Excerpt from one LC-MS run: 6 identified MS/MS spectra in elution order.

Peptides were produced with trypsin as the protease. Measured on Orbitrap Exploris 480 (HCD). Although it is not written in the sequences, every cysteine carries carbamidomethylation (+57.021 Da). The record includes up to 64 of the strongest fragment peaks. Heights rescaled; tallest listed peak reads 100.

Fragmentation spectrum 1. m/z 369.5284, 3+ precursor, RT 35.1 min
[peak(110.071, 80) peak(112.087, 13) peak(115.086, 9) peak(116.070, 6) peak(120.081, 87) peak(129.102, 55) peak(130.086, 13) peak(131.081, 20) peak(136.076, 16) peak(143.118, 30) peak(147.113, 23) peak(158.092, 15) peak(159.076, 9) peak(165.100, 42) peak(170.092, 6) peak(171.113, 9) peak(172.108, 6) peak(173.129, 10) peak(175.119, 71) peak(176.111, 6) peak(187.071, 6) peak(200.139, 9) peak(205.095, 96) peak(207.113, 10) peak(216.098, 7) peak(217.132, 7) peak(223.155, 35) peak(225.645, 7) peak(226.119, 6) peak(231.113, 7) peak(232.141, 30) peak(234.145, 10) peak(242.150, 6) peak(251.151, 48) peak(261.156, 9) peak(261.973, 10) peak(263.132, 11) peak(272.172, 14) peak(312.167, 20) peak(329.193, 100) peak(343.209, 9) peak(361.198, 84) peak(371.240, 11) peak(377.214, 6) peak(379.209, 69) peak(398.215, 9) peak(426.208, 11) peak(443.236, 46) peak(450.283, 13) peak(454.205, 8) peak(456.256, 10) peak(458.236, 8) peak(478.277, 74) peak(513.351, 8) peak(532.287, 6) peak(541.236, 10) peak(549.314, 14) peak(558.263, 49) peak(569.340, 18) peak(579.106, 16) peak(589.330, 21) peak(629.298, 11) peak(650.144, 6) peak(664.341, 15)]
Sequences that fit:
1. HIQVADNPGR: 99%
Modifications: none
Calculated mass: 1105.5629 Da
Intensity explained: 61%
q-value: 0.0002
Peptide ends: one end was not made by the enzyme
Stretches of unproven order: H1-I2
Assignments:
[peak(110.071, 80) [imm H] peak(112.087, 13) [imm R-NH3] peak(115.086, 9) [?] peak(116.070, 6) [?] peak(120.081, 87) [?] peak(129.102, 55) [?] peak(130.086, 13) [?] peak(131.081, 20) [?] peak(136.076, 16) [?] peak(143.118, 30) [int VA-CO] peak(147.113, 23) [?] peak(158.092, 15) [y1-NH3] peak(159.076, 9) [int AD-CO] peak(165.100, 42) [y3^2+] peak(170.092, 6) [?] peak(171.113, 9) [int VA] peak(172.108, 6) [?] peak(173.129, 10) [?] peak(175.119, 71) [y1] peak(176.111, 6) [?] peak(187.071, 6) [int AD] peak(200.139, 9) [?] peak(205.095, 96) [?] peak(207.113, 10) [?] peak(216.098, 7) [?] peak(217.132, 7) [?] peak(223.155, 35) [a2] peak(225.645, 7) [?] peak(226.119, 6) [?] peak(231.113, 7) [?] peak(232.141, 30) [y2] peak(234.145, 10) [?] peak(242.150, 6) [int IQ] peak(251.151, 48) [b2] peak(261.156, 9) [?] peak(261.973, 10) [?] peak(263.132, 11) [?] peak(272.172, 14) [?] peak(312.167, 20) [y3-NH3] peak(329.193, 100) [y3] peak(343.209, 9) [?] peak(361.198, 84) [b3-H2O] peak(371.240, 11) [?] peak(377.214, 6) [?] peak(379.209, 69) [b3] peak(398.215, 9) [?] peak(426.208, 11) [y4-NH3] peak(443.236, 46) [y4] peak(450.283, 13) [a4] peak(454.205, 8) [?] peak(456.256, 10) [?] peak(458.236, 8) [?] peak(478.277, 74) [b4] peak(513.351, 8) [?] peak(532.287, 6) [b5-NH3] peak(541.236, 10) [y5-NH3] peak(549.314, 14) [b5] peak(558.263, 49) [y5] peak(569.340, 18) [?] peak(579.106, 16) [?] peak(589.330, 21) [?] peak(629.298, 11) [y6] peak(650.144, 6) [?] peak(664.341, 15) [b6]]

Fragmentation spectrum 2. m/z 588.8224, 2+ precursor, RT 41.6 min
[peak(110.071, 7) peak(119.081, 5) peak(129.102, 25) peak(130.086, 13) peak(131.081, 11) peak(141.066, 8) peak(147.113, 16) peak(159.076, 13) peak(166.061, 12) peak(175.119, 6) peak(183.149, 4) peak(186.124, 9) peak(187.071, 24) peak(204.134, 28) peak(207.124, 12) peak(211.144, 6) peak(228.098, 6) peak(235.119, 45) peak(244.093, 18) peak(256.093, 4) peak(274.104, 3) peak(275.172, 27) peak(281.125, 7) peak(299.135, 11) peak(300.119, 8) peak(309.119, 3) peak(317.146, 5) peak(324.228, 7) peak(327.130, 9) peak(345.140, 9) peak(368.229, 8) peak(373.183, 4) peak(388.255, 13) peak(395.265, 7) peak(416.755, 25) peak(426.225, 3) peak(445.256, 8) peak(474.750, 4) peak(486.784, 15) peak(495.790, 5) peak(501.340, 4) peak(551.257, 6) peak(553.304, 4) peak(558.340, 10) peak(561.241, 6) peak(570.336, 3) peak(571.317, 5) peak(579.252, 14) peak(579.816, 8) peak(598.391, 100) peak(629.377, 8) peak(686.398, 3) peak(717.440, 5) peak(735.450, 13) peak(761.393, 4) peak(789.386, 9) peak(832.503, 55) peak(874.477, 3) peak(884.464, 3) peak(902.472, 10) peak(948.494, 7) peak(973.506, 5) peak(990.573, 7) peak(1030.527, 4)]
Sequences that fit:
1. ADGTPHPIIAGK: 99%
Modifications: none
Calculated mass: 1175.6299 Da
Intensity explained: 86%
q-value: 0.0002
Peptide ends: one end was not made by the enzyme
Stretches of unproven order: none
Assignments:
[peak(110.071, 7) [imm H] peak(119.081, 5) [?] peak(129.102, 25) [y1-H2O] peak(130.086, 13) [y1-NH3] peak(131.081, 11) [?] peak(141.066, 8) [?] peak(147.113, 16) [y1] peak(159.076, 13) [a2] peak(166.061, 12) [?] peak(175.119, 6) [?] peak(183.149, 4) [int PI-CO] peak(186.124, 9) [y2-H2O] peak(187.071, 24) [b2] peak(204.134, 28) [y2] peak(207.124, 12) [int PH-CO] peak(211.144, 6) [int PI] peak(228.098, 6) [?] peak(235.119, 45) [int PH] peak(244.093, 18) [b3] peak(256.093, 4) [int DGT-H2O] peak(274.104, 3) [int DGT] peak(275.172, 27) [y3] peak(281.125, 7) [b6-H2O^2+] peak(299.135, 11) [?] peak(300.119, 8) [?] peak(309.119, 3) [?] peak(317.146, 5) [a4] peak(324.228, 7) [int PII] peak(327.130, 9) [b4-H2O] peak(345.140, 9) [b4] peak(368.229, 8) [y7^2+] peak(373.183, 4) [?] peak(388.255, 13) [y4] peak(395.265, 7) [int PIIA] peak(416.755, 25) [y8^2+] peak(426.225, 3) [?] peak(445.256, 8) [int PHPI] peak(474.750, 4) [?] peak(486.784, 15) [y10-H2O^2+] peak(495.790, 5) [y10^2+] peak(501.340, 4) [y5] peak(551.257, 6) [a6] peak(553.304, 4) [y11^2+] peak(558.340, 10) [int PHPII] peak(561.241, 6) [b6-H2O] peak(570.336, 3) [?] peak(571.317, 5) [?] peak(579.252, 14) [b6] peak(579.816, 8) [prec-H2O^2+] peak(598.391, 100) [y6] peak(629.377, 8) [int PHPIIA] peak(686.398, 3) [?] peak(717.440, 5) [?] peak(735.450, 13) [y7] peak(761.393, 4) [a8] peak(789.386, 9) [b8] peak(832.503, 55) [y8] peak(874.477, 3) [a9] peak(884.464, 3) [b9-H2O] peak(902.472, 10) [b9] peak(948.494, 7) [?] peak(973.506, 5) [b10] peak(990.573, 7) [y10] peak(1030.527, 4) [b11]]

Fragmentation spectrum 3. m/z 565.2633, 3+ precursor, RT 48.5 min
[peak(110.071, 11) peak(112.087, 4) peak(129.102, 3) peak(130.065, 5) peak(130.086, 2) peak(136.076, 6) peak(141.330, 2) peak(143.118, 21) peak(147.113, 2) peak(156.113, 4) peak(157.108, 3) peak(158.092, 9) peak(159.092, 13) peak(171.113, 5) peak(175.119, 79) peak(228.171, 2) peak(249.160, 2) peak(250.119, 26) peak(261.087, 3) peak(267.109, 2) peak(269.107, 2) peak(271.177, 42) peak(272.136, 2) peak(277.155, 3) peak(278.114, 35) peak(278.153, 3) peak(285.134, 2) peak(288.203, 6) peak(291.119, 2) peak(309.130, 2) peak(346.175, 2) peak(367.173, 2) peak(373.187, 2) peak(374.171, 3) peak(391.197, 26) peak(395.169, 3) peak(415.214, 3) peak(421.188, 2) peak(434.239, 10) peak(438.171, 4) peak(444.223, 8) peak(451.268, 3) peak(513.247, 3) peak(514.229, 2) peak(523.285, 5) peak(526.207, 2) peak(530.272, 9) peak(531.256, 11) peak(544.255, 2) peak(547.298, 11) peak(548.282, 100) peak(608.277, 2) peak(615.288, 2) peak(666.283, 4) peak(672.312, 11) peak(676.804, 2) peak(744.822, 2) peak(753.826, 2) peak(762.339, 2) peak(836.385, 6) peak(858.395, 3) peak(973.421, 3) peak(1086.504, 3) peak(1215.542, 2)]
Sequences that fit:
1. AVGNHELDWGAEHMK: 99%
Modifications: none
Calculated mass: 1692.7678 Da
Intensity explained: 19%
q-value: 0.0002
Peptide ends: one end was not made by the enzyme
Stretches of unproven order: A1-V2, G3-N4
Assignments:
[peak(110.071, 11) [imm H] peak(112.087, 4) [?] peak(129.102, 3) [y1-H2O] peak(130.065, 5) [?] peak(130.086, 2) [y1-NH3] peak(136.076, 6) [?] peak(141.330, 2) [?] peak(143.118, 21) [a2] peak(147.113, 2) [y1] peak(156.113, 4) [?] peak(157.108, 3) [?] peak(158.092, 9) [?] peak(159.092, 13) [imm W] peak(171.113, 5) [b2] peak(175.119, 79) [?] peak(228.171, 2) [?] peak(249.160, 2) [?] peak(250.119, 26) [?] peak(261.087, 3) [?] peak(267.109, 2) [?] peak(269.107, 2) [?] peak(271.177, 42) [?] peak(272.136, 2) [?] peak(277.155, 3) [?] peak(278.114, 35) [?] peak(278.153, 3) [y2] peak(285.134, 2) [?] peak(288.203, 6) [?] peak(291.119, 2) [?] peak(309.130, 2) [?] peak(346.175, 2) [?] peak(367.173, 2) [?] peak(373.187, 2) [?] peak(374.171, 3) [?] peak(391.197, 26) [?] peak(395.169, 3) [?] peak(415.214, 3) [y3] peak(421.188, 2) [y7-NH3^2+] peak(434.239, 10) [?] peak(438.171, 4) [?] peak(444.223, 8) [?] peak(451.268, 3) [?] peak(513.247, 3) [?] peak(514.229, 2) [?] peak(523.285, 5) [?] peak(526.207, 2) [?] peak(530.272, 9) [?] peak(531.256, 11) [?] peak(544.255, 2) [y4] peak(547.298, 11) [?] peak(548.282, 100) [?] peak(608.277, 2) [b6] peak(615.288, 2) [y5] peak(666.283, 4) [?] peak(672.312, 11) [y6] peak(676.804, 2) [y11^2+] peak(744.822, 2) [?] peak(753.826, 2) [y13-NH3^2+] peak(762.339, 2) [y13^2+] peak(836.385, 6) [b8] peak(858.395, 3) [y7] peak(973.421, 3) [y8] peak(1086.504, 3) [y9] peak(1215.542, 2) [y10]]

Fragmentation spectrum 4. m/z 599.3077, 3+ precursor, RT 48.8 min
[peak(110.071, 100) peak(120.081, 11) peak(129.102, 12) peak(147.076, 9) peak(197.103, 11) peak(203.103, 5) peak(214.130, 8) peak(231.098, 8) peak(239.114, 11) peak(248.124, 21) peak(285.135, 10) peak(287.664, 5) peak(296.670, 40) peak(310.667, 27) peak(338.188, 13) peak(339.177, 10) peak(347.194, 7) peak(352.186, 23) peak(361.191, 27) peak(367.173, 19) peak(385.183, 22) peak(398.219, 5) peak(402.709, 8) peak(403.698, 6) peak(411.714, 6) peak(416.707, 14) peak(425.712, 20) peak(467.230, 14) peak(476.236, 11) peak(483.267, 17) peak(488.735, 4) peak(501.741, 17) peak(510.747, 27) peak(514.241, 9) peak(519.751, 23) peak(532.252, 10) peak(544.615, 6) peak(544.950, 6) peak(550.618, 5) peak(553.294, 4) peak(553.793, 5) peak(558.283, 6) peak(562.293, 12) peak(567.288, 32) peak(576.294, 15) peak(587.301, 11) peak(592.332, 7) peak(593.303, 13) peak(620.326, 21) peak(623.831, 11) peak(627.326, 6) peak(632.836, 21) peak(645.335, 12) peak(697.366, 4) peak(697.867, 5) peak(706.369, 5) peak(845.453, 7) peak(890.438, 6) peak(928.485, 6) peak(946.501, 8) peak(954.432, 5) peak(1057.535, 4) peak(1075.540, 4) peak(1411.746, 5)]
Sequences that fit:
1. GRPATHTETSILFHTQ: 99%
Modifications: none
Calculated mass: 1794.9013 Da
Intensity explained: 76%
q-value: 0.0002
Peptide ends: one end was not made by the enzyme
Stretches of unproven order: G1-R2, P3-T5
Assignments:
[peak(110.071, 100) [imm H] peak(120.081, 11) [imm F] peak(129.102, 12) [?] peak(147.076, 9) [y1] peak(197.103, 11) [b2-NH3] peak(203.103, 5) [?] peak(214.130, 8) [b2] peak(231.098, 8) [y2-NH3] peak(239.114, 11) [int TH] peak(248.124, 21) [y2] peak(285.135, 10) [int FH] peak(287.664, 5) [?] peak(296.670, 40) [?] peak(310.667, 27) [b6^2+] peak(338.188, 13) [?] peak(339.177, 10) [?] peak(347.194, 7) [?] peak(352.186, 23) [b7-H2O^2+] peak(361.191, 27) [b7^2+] peak(367.173, 19) [y3-H2O] peak(385.183, 22) [y3] peak(398.219, 5) [int LFH] peak(402.709, 8) [?] peak(403.698, 6) [?] peak(411.714, 6) [?] peak(416.707, 14) [b8-H2O^2+] peak(425.712, 20) [b8^2+] peak(467.230, 14) [b9-H2O^2+] peak(476.236, 11) [b9^2+] peak(483.267, 17) [b5] peak(488.735, 4) [?] peak(501.741, 17) [?] peak(510.747, 27) [b10-H2O^2+] peak(514.241, 9) [y4-H2O] peak(519.751, 23) [b10^2+] peak(532.252, 10) [y4] peak(544.615, 6) [?] peak(544.950, 6) [?] peak(550.618, 5) [?] peak(553.294, 4) [?] peak(553.793, 5) [?] peak(558.283, 6) [?] peak(562.293, 12) [?] peak(567.288, 32) [b11-H2O^2+] peak(576.294, 15) [b11^2+] peak(587.301, 11) [?] peak(592.332, 7) [a6] peak(593.303, 13) [prec-H2O^3+] peak(620.326, 21) [b6] peak(623.831, 11) [b12-H2O^2+] peak(627.326, 6) [y5-H2O] peak(632.836, 21) [b12^2+] peak(645.335, 12) [y5] peak(697.366, 4) [b13-H2O^2+] peak(697.867, 5) [b13-H2O^2+ 13C] peak(706.369, 5) [b13^2+] peak(845.453, 7) [y7] peak(890.438, 6) [?] peak(928.485, 6) [y8-H2O] peak(946.501, 8) [y8] peak(954.432, 5) [?] peak(1057.535, 4) [y9-H2O] peak(1075.540, 4) [y9] peak(1411.746, 5) [?]]

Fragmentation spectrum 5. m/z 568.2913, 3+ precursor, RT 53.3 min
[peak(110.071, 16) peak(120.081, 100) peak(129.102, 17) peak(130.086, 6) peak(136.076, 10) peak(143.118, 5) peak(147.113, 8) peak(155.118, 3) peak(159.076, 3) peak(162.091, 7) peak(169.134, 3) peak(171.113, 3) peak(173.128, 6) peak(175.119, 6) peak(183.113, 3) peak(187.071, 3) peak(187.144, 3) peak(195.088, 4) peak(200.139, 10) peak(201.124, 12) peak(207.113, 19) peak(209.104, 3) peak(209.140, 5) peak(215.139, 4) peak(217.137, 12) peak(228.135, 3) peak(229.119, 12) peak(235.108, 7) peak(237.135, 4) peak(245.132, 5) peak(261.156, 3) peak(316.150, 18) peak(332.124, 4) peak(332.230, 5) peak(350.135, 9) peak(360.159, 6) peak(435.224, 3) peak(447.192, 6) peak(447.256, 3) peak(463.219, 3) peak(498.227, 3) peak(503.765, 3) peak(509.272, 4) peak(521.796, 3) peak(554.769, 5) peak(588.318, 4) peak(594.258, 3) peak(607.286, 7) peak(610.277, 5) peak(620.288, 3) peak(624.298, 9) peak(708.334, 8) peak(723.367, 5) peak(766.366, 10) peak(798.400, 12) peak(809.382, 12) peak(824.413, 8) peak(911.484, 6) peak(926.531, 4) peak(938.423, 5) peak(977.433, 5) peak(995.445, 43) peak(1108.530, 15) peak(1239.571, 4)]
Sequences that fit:
1. VMHGQGVGITVDTFNK: 99%
Modifications: none
Calculated mass: 1701.8508 Da
Intensity explained: 39%
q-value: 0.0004
Peptide ends: one end was not made by the enzyme
Stretches of unproven order: V1-G6, V7-G8, T13-F14
Assignments:
[peak(110.071, 16) [imm H] peak(120.081, 100) [imm F] peak(129.102, 17) [y1-H2O] peak(130.086, 6) [y1-NH3] peak(136.076, 10) [?] peak(143.118, 5) [?] peak(147.113, 8) [y1] peak(155.118, 3) [?] peak(159.076, 3) [?] peak(162.091, 7) [?] peak(169.134, 3) [?] peak(171.113, 3) [?] peak(173.128, 6) [?] peak(175.119, 6) [?] peak(183.113, 3) [?] peak(187.071, 3) [?] peak(187.144, 3) [?] peak(195.088, 4) [?] peak(200.139, 10) [?] peak(201.124, 12) [?] peak(207.113, 19) [?] peak(209.104, 3) [?] peak(209.140, 5) [?] peak(215.139, 4) [?] peak(217.137, 12) [?] peak(228.135, 3) [?] peak(229.119, 12) [?] peak(235.108, 7) [?] peak(237.135, 4) [?] peak(245.132, 5) [?] peak(261.156, 3) [y2] peak(316.150, 18) [int TVD] peak(332.124, 4) [?] peak(332.230, 5) [?] peak(350.135, 9) [?] peak(360.159, 6) [?] peak(435.224, 3) [?] peak(447.192, 6) [?] peak(447.256, 3) [?] peak(463.219, 3) [int VDTF] peak(498.227, 3) [?] peak(503.765, 3) [?] peak(509.272, 4) [y4] peak(521.796, 3) [?] peak(554.769, 5) [?] peak(588.318, 4) [?] peak(594.258, 3) [?] peak(607.286, 7) [?] peak(610.277, 5) [b6] peak(620.288, 3) [?] peak(624.298, 9) [y5] peak(708.334, 8) [?] peak(723.367, 5) [y6] peak(766.366, 10) [b8] peak(798.400, 12) [?] peak(809.382, 12) [?] peak(824.413, 8) [y7] peak(911.484, 6) [?] peak(926.531, 4) [?] peak(938.423, 5) [?] peak(977.433, 5) [?] peak(995.445, 43) [?] peak(1108.530, 15) [?] peak(1239.571, 4) [?]]

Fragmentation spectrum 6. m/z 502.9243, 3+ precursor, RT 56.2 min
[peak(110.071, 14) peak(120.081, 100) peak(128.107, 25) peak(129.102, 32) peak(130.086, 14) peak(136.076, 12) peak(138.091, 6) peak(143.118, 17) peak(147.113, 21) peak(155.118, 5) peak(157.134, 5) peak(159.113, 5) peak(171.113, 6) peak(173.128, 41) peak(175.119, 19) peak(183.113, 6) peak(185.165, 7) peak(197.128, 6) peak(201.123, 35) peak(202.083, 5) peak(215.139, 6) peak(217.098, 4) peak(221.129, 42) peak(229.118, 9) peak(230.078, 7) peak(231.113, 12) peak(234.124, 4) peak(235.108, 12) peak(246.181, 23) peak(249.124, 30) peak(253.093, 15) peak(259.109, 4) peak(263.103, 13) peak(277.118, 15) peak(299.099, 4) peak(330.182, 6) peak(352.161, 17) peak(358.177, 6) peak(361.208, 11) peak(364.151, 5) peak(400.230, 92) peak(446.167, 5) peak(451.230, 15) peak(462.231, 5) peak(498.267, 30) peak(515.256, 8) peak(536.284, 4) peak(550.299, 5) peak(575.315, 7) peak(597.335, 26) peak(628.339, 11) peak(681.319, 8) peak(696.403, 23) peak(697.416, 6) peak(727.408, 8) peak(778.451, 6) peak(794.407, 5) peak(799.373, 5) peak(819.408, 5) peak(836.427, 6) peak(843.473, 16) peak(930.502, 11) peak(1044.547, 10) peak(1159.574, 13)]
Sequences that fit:
1. VTFDNSFVVHDVK: 99%
Modifications: none
Calculated mass: 1505.7514 Da
Intensity explained: 64%
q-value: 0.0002
Peptide ends: one end was not made by the enzyme
Stretches of unproven order: V1-T2
Assignments:
[peak(110.071, 14) [imm H] peak(120.081, 100) [imm F] peak(128.107, 25) [?] peak(129.102, 32) [y1-H2O] peak(130.086, 14) [y1-NH3] peak(136.076, 12) [?] peak(138.091, 6) [?] peak(143.118, 17) [?] peak(147.113, 21) [y1] peak(155.118, 5) [?] peak(157.134, 5) [?] peak(159.113, 5) [?] peak(171.113, 6) [?] peak(173.128, 41) [a2] peak(175.119, 19) [?] peak(183.113, 6) [b2-H2O] peak(185.165, 7) [?] peak(197.128, 6) [?] peak(201.123, 35) [b2] peak(202.083, 5) [int NS] peak(215.139, 6) [?] peak(217.098, 4) [int SF-H2O] peak(221.129, 42) [int TF-CO] peak(229.118, 9) [?] peak(230.078, 7) [int DN] peak(231.113, 12) [int TF-H2O] peak(234.124, 4) [?] peak(235.108, 12) [int SF] peak(246.181, 23) [y2] peak(249.124, 30) [int TF] peak(253.093, 15) [int HD] peak(259.109, 4) [?] peak(263.103, 13) [int FD] peak(277.118, 15) [?] peak(299.099, 4) [?] peak(330.182, 6) [b3-H2O] peak(352.161, 17) [int VHD] peak(358.177, 6) [?] peak(361.208, 11) [y3] peak(364.151, 5) [int TFD] peak(400.230, 92) [?] peak(446.167, 5) [?] peak(451.230, 15) [int VVHD] peak(462.231, 5) [?] peak(498.267, 30) [y4] peak(515.256, 8) [?] peak(536.284, 4) [?] peak(550.299, 5) [?] peak(575.315, 7) [?] peak(597.335, 26) [y5] peak(628.339, 11) [?] peak(681.319, 8) [?] peak(696.403, 23) [y6] peak(697.416, 6) [?] peak(727.408, 8) [?] peak(778.451, 6) [?] peak(794.407, 5) [?] peak(799.373, 5) [?] peak(819.408, 5) [?] peak(836.427, 6) [?] peak(843.473, 16) [y7] peak(930.502, 11) [y8] peak(1044.547, 10) [y9] peak(1159.574, 13) [y10]]